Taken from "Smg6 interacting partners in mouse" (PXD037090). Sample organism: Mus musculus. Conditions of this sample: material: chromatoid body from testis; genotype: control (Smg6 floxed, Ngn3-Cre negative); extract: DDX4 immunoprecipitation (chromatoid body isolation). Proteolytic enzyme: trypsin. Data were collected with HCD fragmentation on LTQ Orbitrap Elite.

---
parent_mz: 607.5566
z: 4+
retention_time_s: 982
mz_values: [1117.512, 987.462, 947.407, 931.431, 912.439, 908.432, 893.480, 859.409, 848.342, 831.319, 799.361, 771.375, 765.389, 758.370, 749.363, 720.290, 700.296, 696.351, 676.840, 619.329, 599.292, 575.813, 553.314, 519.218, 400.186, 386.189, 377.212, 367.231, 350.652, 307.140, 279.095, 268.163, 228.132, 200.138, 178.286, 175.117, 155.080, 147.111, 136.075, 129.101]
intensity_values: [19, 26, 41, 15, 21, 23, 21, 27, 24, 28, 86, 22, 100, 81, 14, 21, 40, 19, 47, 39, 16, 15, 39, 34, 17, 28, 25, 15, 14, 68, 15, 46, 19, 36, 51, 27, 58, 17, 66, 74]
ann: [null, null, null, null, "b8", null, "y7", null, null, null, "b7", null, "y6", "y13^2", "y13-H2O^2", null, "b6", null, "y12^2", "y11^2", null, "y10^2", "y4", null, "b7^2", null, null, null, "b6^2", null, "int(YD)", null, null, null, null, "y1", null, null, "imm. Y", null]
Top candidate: SPTHYNVIYDSSGLKPDHIQR
Confidence: confident
PTMs: none | Chemical formula: C107H163N31O34 | Calculated monoisotopic mass: 2426.1979 Da | Precursor error: -0.2 ppm | Backbone bonds with an ion: 10 of 20 | Protein's organism: Mus musculus | Neutral mass: 2426.197 Da | Order not fixed by the main ion series: S1-N6, S12-L14, P16-D17, H18-Q20